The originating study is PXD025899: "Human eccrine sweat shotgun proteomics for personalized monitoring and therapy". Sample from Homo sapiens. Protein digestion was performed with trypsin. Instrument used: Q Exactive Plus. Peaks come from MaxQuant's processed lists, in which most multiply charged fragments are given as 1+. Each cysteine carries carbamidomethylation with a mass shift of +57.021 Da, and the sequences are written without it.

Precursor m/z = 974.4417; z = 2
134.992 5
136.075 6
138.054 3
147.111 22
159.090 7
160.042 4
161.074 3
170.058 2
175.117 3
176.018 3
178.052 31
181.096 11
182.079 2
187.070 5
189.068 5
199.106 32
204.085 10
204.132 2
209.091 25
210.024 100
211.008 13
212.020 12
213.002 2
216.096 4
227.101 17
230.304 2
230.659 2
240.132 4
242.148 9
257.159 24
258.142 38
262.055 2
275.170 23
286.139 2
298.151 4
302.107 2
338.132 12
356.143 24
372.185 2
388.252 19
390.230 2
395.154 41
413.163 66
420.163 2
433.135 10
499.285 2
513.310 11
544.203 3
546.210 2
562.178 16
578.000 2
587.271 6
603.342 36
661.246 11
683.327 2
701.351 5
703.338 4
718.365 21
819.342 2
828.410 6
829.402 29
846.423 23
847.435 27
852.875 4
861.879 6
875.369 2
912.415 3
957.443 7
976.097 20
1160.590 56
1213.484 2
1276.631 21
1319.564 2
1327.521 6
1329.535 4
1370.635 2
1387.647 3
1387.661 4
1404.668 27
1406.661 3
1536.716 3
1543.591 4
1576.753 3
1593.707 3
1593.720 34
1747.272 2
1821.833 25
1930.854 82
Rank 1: (pyro)-QVEGM(ox)EDWKQDSQLQK
P(correct): 99%
Modified residues: cyclisation to pyroglutamate on the N-terminus and oxidation on M5
Cleavages seen: 8 of 15
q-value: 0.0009
Taxon: Homo sapiens
Peak identities: 147.11 is y1, 159.09 is W immonium, 257.16 is y2-18, 258.14 is y2-17, 275.17 is y2, 286.14 is internal VEG, 372.19 is internal KQD, 388.25 is y3, 499.29 is y4-17, 544.20 is b5, 603.34 is y5, 718.37 is y6, 828.41 is y7-18, 829.40 is y7-17, 846.42 is y7, 1160.59 is y9, 1213.48 is b10-17, 1327.52 is b11-18, 1387.65 is y11-17, 1404.67 is y11, 1543.59 is b13-17